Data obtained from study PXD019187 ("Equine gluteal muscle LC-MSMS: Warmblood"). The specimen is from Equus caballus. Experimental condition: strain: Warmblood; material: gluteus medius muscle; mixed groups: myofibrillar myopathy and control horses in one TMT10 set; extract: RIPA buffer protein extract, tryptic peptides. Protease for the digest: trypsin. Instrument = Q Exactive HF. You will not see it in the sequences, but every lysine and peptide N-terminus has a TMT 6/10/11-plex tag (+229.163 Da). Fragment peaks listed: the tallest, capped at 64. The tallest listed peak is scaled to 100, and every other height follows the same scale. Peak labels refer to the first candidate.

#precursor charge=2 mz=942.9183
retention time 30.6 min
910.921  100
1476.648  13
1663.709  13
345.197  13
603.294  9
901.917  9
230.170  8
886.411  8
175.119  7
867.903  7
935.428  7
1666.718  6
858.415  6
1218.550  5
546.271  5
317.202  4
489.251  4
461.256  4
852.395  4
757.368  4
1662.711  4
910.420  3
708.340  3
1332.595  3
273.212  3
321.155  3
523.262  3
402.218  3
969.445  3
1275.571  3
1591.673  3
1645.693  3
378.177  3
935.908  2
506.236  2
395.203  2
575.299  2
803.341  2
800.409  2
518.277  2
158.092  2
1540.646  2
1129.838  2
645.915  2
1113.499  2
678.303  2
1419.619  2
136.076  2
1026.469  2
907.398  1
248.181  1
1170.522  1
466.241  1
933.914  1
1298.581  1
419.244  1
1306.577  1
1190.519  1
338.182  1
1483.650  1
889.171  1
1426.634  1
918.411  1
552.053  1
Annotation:
| m/z | ion |
|---|---|
| 136.08 | immonium Y |
| 158.09 | y1-NH3 |
| 175.12 | y1 |
| 230.17 | cleaved tag |
| 317.20 | a1 |
| 321.16 | y2-NH3 |
| 338.18 | y2 |
| 345.20 | b1 |
| 378.18 | y3-NH3 |
| 395.20 | y3 |
| 402.22 | b2 |
| 461.26 | a3 |
| 466.24 | y4 |
| 489.25 | b3 |
| 506.24 | y5-NH3 |
| 518.28 | a4 |
| 523.26 | y5 |
| 546.27 | b4 |
| 575.30 | a5 |
| 603.29 | b5 |
| 708.34 | y7 |
| 757.37 | b7 |
| 852.40 | y9 |
| 858.42 | a8 |
| 886.41 | b8 |
| 910.92 | p-CH4SO²⁺ |
| 933.91 | p-H2O²⁺ |
| 935.43 | y10-CH4SO |
| 969.45 | b9-CH4SO |
| 1026.47 | b10-CH4SO |
| 1113.50 | b11-CH4SO |
| 1170.52 | b12-CH4SO |
| 1218.55 | y13-CH4SO |
| 1275.57 | y14-CH4SO |
| 1298.58 | b13-CH4SO |
| 1332.60 | y15-CH4SO |
| 1419.62 | y16-CH4SO |
| 1426.63 | b15-CH4SO |
| 1476.65 | y17-CH4SO |
| 1540.65 | y17 |
Proposed peptide: DGSGGPGEM[Oxidation]GSGQGAGYR - firm
Modifications: oxidation on M9
Formula: C72[13C]4H118N23[15N]O30S
Mass error: -2.7 ppm
Bond coverage: 14 of 17
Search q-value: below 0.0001
Measured neutral mass: 1883.822 Da
Order not shown by the fragments: P6-G7, G10-S11, G12-Q13